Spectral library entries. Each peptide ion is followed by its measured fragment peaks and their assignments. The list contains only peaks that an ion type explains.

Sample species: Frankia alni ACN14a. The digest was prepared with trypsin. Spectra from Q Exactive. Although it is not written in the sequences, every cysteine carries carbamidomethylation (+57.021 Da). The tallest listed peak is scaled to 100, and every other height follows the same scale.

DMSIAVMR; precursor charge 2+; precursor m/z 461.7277
peak 72.082 I=21 "Imm-V"
peak 86.097 I=60 "Imm-L/I"
peak 88.040 I=6 "a1"
peak 104.053 I=11 "Imm-M"
peak 143.118 I=3 "int. AV-CO"
peak 157.134 I=17 "int. IA-CO"
peak 158.092 I=5 "y1-NH3"
peak 171.112 I=5 "int. AV"
peak 173.129 I=21 "int. SI-CO"
peak 175.119 I=38 "y1"
peak 185.129 I=12 "int. IA"
peak 201.124 I=8 "int. SI"
peak 219.080 I=100 "a2"
peak 229.064 I=4 "b2-H2O"
peak 247.075 I=29 "b2"
peak 272.161 I=9 "int. SIA"
peak 289.134 I=16 "y2-NH3"
peak 306.160 I=9 "y2"
peak 316.096 I=26 "b3-H2O"
peak 334.105 I=10 "b3"
peak 388.200 I=3 "y3-NH3"
peak 405.228 I=16 "y3"
peak 459.238 I=3 "y4-NH3"
peak 476.265 I=71 "y4"
peak 589.351 I=27 "y5"
peak 658.372 I=3 "y6-H2O"
peak 676.382 I=83 "y6"
P(correct): 0.99